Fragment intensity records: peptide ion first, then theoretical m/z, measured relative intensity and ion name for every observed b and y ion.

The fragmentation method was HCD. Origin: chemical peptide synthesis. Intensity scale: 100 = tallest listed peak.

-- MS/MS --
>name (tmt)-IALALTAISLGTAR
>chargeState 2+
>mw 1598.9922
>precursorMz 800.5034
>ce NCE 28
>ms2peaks
(175.119, 25) <y1>, (343.254, 100) <b1>, (347.204, 9) <y3>, (404.225, 11) <y4>, (414.291, 50) <b2>,
(517.309, 9) <y5>, (527.375, 69) <b3>, (598.413, 57) <b4>, (604.341, 21) <y6>, (711.497, 43) <b5>,
(717.425, 17) <y7>, (788.462, 28) <y8>, (812.544, 24) <b6>, (883.581, 19) <b7>, (889.510, 31) <y9>,
(996.665, 16) <b8>, (1002.594, 27) <y10>, (1073.631, 42) <y11>, (1186.715, 20) <y12>, (1257.753, 51) <y13>

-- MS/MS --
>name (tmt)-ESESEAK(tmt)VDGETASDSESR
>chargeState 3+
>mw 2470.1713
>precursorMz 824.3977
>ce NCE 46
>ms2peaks
(175.119, 73) <y1>, (262.151, 100) <y2>, (359.213, 53) <b1>, (391.194, 5) <y3>, (446.245, 25) <b2>,
(478.226, 67) <y4>, (575.287, 39) <b3>, (593.253, 5) <y5>, (610.332, 9) <b7++>, (659.866, 1) <b8++>,
(662.319, 26) <b4>, (680.285, 3) <y6>, (717.380, 5) <b9++>, (745.891, 3) <b10++>, (751.322, 5) <y7>,
(791.362, 40) <b5>, (810.412, 3) <b11++>, (852.369, 6) <y8>, (862.399, 18) <b6>, (1038.433, 15) <y10>,
(1153.460, 2) <y11>

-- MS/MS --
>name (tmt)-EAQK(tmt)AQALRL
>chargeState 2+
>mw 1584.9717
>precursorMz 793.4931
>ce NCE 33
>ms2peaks
(288.203, 9) <y2>, (359.213, 30) <b1>, (430.250, 9) <b2>, (472.324, 7) <y4>, (514.843, 7) <y7++>,
(557.835, 14) <b6++>, (593.353, 8) <b7++>, (600.383, 11) <y5>, (614.390, 82) <y9++>, (649.895, 23) <b8++>,
(671.420, 15) <y6>, (727.946, 100) <b9++>, (915.566, 10) <b4>, (1028.678, 8) <y7>, (1114.662, 12) <b6>,
(1156.736, 10) <y8>, (1227.773, 25) <y9>

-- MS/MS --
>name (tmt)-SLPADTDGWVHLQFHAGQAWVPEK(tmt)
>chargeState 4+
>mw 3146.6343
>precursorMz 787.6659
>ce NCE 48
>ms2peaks
(301.689, 10) <y3++>, (317.202, 52) <b1>, (351.223, 1) <y4++>, (376.276, 73) <y1>, (430.286, 77) <b2>,
(505.318, 38) <y2>, (527.339, 3) <b3>, (598.376, 18) <b4>, (602.371, 100) <y3>, (701.440, 9) <y4>,
(704.857, 12) <b11++>, (713.403, 39) <b5>, (721.388, 1) <y16+++>, (761.399, 6) <b12++>, (814.451, 4) <b6>,
(825.428, 10) <b13++>, (898.962, 4) <b14++>, (929.478, 21) <b7>, (986.499, 33) <b8>, (1172.578, 15) <b9>,
(1271.647, 13) <b10>

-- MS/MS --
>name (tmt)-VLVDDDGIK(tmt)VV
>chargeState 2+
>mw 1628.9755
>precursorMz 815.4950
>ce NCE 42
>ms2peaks
(329.239, 100) <b1>, (442.323, 66) <b2>, (541.391, 22) <b3>, (574.413, 29) <y3>, (656.418, 28) <b4>,
(687.497, 4) <y4>, (707.421, 15) <b9++>, (744.518, 31) <y5>, (756.956, 3) <b10++>, (771.445, 17) <b5>,
(859.545, 11) <y6>, (886.472, 22) <b6>, (943.493, 17) <b7>, (974.572, 8) <y7>, (1056.578, 7) <b8>,
(1089.599, 8) <y8>, (1188.667, 4) <y9>, (1301.751, 6) <y10>

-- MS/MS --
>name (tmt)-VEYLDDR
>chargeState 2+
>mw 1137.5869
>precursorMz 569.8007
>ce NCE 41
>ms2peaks
(175.119, 84) <y1>, (290.146, 100) <y2>, (329.239, 20) <b1>, (405.173, 4) <y3>, (458.281, 46) <b2>,
(518.257, 2) <y4>, (621.345, 27) <b3>, (681.320, 8) <y5>, (734.429, 5) <b4>, (810.363, 4) <y6>,
(849.456, 13) <b5>, (964.482, 5) <b6>

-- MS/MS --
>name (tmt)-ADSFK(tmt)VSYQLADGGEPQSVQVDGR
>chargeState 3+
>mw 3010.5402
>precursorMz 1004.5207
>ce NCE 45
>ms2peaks
(175.119, 14) <y1>, (232.140, 100) <y2>, (301.207, 13) <b1>, (347.167, 8) <y3>, (416.234, 47) <b2>,
(446.236, 5) <y4>, (503.266, 17) <b3>, (504.300, 19) <b5++>, (553.834, 11) <b6++>, (574.294, 6) <y5>,
(597.350, 18) <b7++>, (650.335, 14) <b4>, (673.363, 5) <y6>, (678.882, 9) <b8++>, (742.911, 19) <b9++>,
(760.395, 7) <y7>, (799.453, 5) <b10++>, (834.972, 2) <b11++>, (888.453, 3) <y8>, (892.485, 2) <b12++>,
(985.506, 26) <y9>, (1007.593, 9) <b5>, (1106.661, 3) <b6>, (1181.614, 1) <y20++>, (1193.693, 2) <b7>,
(1219.634, 1) <b19++>, (1228.592, 18) <y12>, (1343.619, 3) <y13>, (1414.656, 2) <y14>, (1527.740, 1) <y15>

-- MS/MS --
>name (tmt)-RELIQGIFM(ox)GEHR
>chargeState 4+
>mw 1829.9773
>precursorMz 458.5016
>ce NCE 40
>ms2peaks
(156.593, 5) <y2++>, (175.119, 34) <y1>, (193.639, 3) <b1++>, (249.625, 2) <y4++>, (258.161, 13) <b2++>,
(312.178, 37) <y2>, (314.703, 13) <b3++>, (323.142, 2) <y5++>, (371.245, 18) <b4++>, (386.271, 2) <b1>,
(435.274, 45) <b5++>, (441.220, 5) <y3>, (463.785, 100) <b6++>, (498.242, 28) <y4>, (515.314, 2) <b2>,
(520.327, 20) <b7++>, (593.861, 6) <b8++>, (628.398, 5) <b3>, (645.277, 4) <y5>, (741.482, 7) <b4>,
(792.346, 2) <y6>, (869.541, 3) <b5>, (926.562, 26) <b6>, (1039.646, 3) <b7>